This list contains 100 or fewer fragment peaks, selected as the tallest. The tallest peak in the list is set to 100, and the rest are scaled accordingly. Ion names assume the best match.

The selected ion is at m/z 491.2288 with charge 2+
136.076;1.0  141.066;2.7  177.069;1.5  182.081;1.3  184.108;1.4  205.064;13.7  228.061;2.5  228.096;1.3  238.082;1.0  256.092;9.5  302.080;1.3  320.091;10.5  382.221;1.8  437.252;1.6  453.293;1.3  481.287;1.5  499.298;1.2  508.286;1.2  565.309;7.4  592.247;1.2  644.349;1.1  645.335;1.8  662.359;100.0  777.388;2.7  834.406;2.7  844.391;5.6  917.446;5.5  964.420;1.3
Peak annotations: {"182.081": "y1", "437.252": "y3", "508.286": "y4", "565.309": "y5", "662.359": "y6", "777.388": "y7", "834.406": "y8", "205.064": "b2", "320.091": "b3", "645.335": "y6-NH3", "141.066": "b2-CH4SO", "256.092": "b3-CH4SO", "302.080": "b3-H2O", "177.069": "a2", "382.221": "internal-PGAR", "481.287": "internal-PGARV", "136.076": "immonium Y"}
Best candidate: M(+15.99)GDPGARVY
ID confidence: 0.99
Error: +4.6 ppm
Intensity explained: 87%
Bond coverage: 7 of 8
Protein's organism: Homo sapiens

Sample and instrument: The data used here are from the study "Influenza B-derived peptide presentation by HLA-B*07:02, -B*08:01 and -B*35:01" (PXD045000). Organism of origin: Homo sapiens. Conditions of this sample: strain: C1R.B*35:01; material: B-lymphoblastoid cells; genotype: transfected with HLA-B*35:01; treatment: uninfected; extract: HLA class I peptides immunopurified with W6/32 antibody; fraction: pool 1. The peptides went into the measurement without being digested by a protease. Run on Q Exactive.